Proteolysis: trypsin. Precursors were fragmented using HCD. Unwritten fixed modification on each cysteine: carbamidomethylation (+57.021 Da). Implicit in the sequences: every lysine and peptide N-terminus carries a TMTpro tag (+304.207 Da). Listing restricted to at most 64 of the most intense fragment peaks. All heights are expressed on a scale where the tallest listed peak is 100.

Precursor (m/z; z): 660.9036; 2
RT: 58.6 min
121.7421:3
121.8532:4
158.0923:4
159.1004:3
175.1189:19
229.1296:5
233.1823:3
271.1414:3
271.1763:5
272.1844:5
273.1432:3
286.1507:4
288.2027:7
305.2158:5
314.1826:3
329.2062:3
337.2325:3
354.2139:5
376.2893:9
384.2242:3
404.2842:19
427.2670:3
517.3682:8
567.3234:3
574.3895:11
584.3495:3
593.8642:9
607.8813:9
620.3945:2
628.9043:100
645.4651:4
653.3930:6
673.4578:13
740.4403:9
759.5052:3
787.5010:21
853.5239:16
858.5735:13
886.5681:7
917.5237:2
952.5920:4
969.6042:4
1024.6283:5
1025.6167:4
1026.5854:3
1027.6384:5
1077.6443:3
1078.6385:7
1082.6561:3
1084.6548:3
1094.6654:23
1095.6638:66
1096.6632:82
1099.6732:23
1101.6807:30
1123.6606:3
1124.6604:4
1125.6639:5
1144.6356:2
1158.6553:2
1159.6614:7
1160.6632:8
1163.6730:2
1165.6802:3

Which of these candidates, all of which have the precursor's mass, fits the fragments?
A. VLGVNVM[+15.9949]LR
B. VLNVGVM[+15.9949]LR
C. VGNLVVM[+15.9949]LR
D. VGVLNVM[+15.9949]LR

VLGVNVM[+15.9949]LR, candidate A. For the b and y ions, the match counts are 9 for A, 7 for B, 6 for C and 7 for D.

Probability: 99%
Annotated peaks: 158.09 is y1-NH3; 175.12 is y1; 271.18 is y2-NH3; 288.20 is y2; 305.22 is whole tag; 376.29 is a1; 404.28 is b1; 517.37 is b2; 574.39 is b3; 584.35 is y5-CH4SO; 628.90 is prec-CH4SO^2; 645.47 is a4; 673.46 is b4; 740.44 is y7-CH4SO; 759.51 is a5; 787.50 is b5; 853.52 is y8-CH4SO; 858.57 is a6; 886.57 is b6; 917.52 is y8; 969.60 is b7-CH4SO